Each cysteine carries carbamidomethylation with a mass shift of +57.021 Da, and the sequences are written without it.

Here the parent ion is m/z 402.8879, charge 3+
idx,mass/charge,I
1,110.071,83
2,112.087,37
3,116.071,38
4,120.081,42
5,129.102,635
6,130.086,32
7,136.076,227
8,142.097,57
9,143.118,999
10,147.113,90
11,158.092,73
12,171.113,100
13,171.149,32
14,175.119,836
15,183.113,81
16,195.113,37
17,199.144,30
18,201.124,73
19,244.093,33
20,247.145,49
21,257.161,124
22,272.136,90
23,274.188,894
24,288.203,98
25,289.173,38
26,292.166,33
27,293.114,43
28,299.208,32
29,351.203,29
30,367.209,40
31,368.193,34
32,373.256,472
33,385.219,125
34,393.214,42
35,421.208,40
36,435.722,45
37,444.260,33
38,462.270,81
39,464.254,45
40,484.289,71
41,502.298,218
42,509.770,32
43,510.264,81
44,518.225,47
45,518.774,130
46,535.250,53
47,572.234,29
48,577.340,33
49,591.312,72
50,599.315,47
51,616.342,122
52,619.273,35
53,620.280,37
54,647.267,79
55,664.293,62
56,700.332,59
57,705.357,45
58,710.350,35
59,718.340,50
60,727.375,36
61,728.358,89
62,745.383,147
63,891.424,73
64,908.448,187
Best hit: GIKYENEVVR
Confidence: very high, 99%
Explained intensity: 71%
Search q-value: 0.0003
Observed mass: 1205.642 Da
Order not shown by the fragments: G1-I2
Labelled peaks: 175.12 -> y1; 274.19 -> y2; 373.26 -> y3; 502.30 -> y4; 616.34 -> y5; 745.38 -> y6; 908.45 -> y7; 518.77 -> y8++; 171.11 -> b2; 299.21 -> b3; 462.27 -> b4; 591.31 -> b5; 705.36 -> b6; 158.09 -> y1-NH3; 257.16 -> y2-NH3; 484.29 -> y4-H2O; 599.32 -> y5-NH3; 727.38 -> y6-H2O; 728.36 -> y6-NH3; 891.42 -> y7-NH3; 509.77 -> y8-H2O++; 510.26 -> y8-NH3++; 444.26 -> b4-H2O; 143.12 -> a2; 171.15 -> internal VV-CO; 199.14 -> internal VV; 244.09 -> internal EN; 292.17 -> internal KY; 293.11 -> internal YE; 421.21 -> internal KYE; 535.25 -> internal KYEN; 112.09 -> imm. R-NH3; 136.08 -> imm. Y

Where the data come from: Peptides were produced with trypsin as the protease. Precursors were fragmented using HCD; instrument: Orbitrap Exploris 480.